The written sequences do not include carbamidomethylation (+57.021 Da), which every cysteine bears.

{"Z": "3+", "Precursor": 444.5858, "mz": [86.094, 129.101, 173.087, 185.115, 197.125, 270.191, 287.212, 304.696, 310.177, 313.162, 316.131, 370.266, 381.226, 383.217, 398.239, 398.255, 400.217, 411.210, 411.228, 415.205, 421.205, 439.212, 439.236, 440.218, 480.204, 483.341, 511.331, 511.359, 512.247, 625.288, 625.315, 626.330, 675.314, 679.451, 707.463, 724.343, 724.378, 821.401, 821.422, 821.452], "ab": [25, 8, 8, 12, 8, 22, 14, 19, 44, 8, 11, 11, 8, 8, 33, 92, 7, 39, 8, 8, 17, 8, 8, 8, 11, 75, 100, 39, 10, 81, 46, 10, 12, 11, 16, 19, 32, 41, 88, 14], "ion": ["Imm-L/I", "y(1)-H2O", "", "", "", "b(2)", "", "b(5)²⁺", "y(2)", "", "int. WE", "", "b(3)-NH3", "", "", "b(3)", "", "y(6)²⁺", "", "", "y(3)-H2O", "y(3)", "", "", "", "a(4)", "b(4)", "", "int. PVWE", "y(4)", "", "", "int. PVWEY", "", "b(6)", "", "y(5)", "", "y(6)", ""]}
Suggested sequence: RLQLPVWEYK
Reliability: near certain, 99%
Runners-up: n/a
Formula: C64H98N16O15; Mass error: -3.1 ppm; Intensity explained: 68%; Bonds covered: 7 of 9; Taxon: Homo sapiens; Observed mass: 1330.736 Da; Stretches of unproven order: R1-L2, Y9-K10

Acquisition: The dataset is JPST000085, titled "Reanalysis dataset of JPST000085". The sample material stems from Homo sapiens. iPSC (585A1) protein digest analysed without prefractionation on a 2-m monolithic silica C18 capillary column, TripleTOF 5600; searched with ProteinPilot, X!Tandem and Comet against UniProt/Swiss-Prot human, 1% FDR. Sample details: strain: 585A1 induced pluripotent stem cell line; material: cells. Cleavage enzyme: trypsin. Mass spectrometer: TripleTOF 5600.